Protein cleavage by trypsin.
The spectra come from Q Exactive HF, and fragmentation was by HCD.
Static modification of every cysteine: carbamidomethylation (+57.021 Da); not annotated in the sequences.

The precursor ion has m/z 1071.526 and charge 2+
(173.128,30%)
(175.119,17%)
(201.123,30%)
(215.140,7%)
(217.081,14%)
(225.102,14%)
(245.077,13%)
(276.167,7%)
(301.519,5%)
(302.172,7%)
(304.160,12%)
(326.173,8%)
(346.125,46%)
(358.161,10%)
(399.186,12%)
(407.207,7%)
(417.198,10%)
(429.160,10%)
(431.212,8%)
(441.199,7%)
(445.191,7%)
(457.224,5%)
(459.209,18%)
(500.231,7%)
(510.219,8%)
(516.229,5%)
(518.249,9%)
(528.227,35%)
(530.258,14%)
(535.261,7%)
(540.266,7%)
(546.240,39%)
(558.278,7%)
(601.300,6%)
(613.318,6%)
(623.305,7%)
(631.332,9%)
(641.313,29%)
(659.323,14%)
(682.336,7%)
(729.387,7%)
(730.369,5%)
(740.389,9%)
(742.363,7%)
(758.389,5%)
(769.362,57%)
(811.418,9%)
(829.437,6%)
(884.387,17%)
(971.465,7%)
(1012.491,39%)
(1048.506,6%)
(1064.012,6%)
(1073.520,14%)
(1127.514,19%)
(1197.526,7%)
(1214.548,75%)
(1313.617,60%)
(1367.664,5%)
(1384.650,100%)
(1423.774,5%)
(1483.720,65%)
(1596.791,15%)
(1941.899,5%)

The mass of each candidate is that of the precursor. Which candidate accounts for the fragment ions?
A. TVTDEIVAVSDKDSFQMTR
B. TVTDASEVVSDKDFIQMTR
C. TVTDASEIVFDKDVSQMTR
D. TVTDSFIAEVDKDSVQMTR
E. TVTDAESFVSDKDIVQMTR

Candidate A: TVTDEIVAVSDKDSFQMTR. Match counts for b and y ions: 23 for A, 9 for B, 10 for C, 10 for D and 9 for E.

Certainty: 99%
Peak identities: 173.128: a2, 175.119: y1, 201.123: b2, 217.081: internal TD, 245.077: internal DE, 276.167: y2, 302.172: b3, 346.125: internal TDE, 358.161: internal DEI, 399.186: b4-H2O, 407.207: y3, 417.198: b4, 445.191: internal VTDE, 459.209: internal TDEI, 518.249: a5, 528.227: b5-H2O, 535.261: y4, 546.240: b5, 631.332: a6, 641.313: b6-H2O, 659.323: b6, 682.336: y5, 740.389: b7-H2O, 742.363: y13++, 758.389: b7, 769.362: y6, 811.418: b8-H2O, 829.437: b8, 884.387: y7, 971.465: y17++, 1012.491: y8, 1127.514: y9, 1197.526: y10-NH3, 1214.548: y10, 1313.617: y11, 1384.650: y12, 1483.720: y13, 1596.791: y14